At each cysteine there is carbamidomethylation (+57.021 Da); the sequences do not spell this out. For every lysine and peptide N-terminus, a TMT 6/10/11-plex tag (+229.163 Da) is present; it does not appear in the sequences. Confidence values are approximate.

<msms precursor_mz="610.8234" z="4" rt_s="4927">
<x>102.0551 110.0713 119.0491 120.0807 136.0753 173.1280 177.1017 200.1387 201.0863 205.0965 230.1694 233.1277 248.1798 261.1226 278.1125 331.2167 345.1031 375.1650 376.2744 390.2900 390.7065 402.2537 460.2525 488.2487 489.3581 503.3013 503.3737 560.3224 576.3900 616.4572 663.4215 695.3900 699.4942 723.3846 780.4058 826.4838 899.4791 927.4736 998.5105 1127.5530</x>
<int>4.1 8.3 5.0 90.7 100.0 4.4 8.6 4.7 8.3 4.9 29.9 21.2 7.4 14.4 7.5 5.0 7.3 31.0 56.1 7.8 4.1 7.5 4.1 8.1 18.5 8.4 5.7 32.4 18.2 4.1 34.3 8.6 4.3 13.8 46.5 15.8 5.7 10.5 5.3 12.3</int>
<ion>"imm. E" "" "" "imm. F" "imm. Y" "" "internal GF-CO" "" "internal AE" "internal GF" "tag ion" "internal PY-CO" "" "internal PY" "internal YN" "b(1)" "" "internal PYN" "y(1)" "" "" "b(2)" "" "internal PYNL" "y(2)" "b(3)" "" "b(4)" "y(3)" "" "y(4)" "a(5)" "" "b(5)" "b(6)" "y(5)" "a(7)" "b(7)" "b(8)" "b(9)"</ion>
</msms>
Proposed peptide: TATGYGFAEPYNLYSSLK
Match probability: 0.99
Elemental formula: C108[13C]8H172N22[15N]2O33
Monoisotopic mass: 2439.2728 Da
Precursor error: -3.4 ppm
Intensity explained: 90%
Cleavages seen: 14 of 17
Taxon: Mus musculus

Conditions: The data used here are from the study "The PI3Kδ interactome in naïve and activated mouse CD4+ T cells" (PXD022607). organism=Mus musculus. Conditions of this sample: material: CD4+ T cell blasts; extract: streptavidin affinity purification; mixed: p110δ-AviTag vs control pull-down, unstimulated vs TCR-stimulated. Digestion: trypsin. Spectra were acquired by HCD fragmentation; the instrument was Q Exactive Plus.